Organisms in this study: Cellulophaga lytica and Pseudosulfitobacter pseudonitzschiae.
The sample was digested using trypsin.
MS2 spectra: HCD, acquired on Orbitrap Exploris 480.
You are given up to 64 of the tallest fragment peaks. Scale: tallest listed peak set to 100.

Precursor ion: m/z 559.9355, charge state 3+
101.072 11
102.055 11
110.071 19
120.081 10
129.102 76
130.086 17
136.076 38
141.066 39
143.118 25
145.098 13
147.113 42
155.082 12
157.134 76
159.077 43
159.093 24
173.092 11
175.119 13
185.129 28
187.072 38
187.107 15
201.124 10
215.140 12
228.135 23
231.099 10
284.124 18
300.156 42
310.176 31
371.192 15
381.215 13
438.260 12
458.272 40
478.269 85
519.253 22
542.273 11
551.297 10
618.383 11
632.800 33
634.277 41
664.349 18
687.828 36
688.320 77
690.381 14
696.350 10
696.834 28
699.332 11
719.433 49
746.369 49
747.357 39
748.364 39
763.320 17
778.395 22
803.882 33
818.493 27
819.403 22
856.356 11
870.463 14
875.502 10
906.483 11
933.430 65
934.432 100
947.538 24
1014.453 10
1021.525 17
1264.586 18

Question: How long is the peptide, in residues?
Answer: Residues: 14.

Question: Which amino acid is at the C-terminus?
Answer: Lysine, symbol K.

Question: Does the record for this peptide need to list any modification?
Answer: Nope.

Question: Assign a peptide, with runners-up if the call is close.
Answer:
1. ADVQNEDKNWPAYK: 99%

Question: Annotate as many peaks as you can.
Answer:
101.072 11 Q immonium
102.055 11 E immonium
110.071 19 ?
120.081 10 ?
129.102 76 y_1-H2O
130.086 17 y_1-NH3
136.076 38 Y immonium
141.066 39 ?
143.118 25 ?
145.098 13 ?
147.113 42 y_1
155.082 12 ?
157.134 76 ?
159.077 43 a_2
159.093 24 W immonium
173.092 11 ?
175.119 13 ?
185.129 28 ?
187.072 38 b_2
187.107 15 ?
201.124 10 ?
215.140 12 ?
228.135 23 ?
231.099 10 ?
284.124 18 ?
300.156 42 ?
310.176 31 y_2
371.192 15 ?
381.215 13 y_3
438.260 12 ?
458.272 40 ?
478.269 85 y_4
519.253 22 ?
542.273 11 ?
551.297 10 ?
618.383 11 ?
632.800 33 y_10(2+)
634.277 41 ?
664.349 18 y_5
687.828 36 y_11-H2O(2+)
688.320 77 y_11-NH3(2+)
690.381 14 ?
696.350 10 ?
696.834 28 y_11(2+)
699.332 11 ?
719.433 49 ?
746.369 49 y_12(2+)
747.357 39 ?
748.364 39 ?
763.320 17 ?
778.395 22 y_6
803.882 33 y_13(2+)
818.493 27 ?
819.403 22 ?
856.356 11 ?
870.463 14 ?
875.502 10 ?
906.483 11 y_7
933.430 65 ?
934.432 100 ?
947.538 24 ?
1014.453 10 b_9
1021.525 17 y_8
1264.586 18 y_10
Looks chimeric with: AIDALDEAGSR (2+), giving y_1 175.119, b_2 185.129, b_3 300.156, b_4 371.192, y_5 519.253, y_6 634.277, y_9 933.430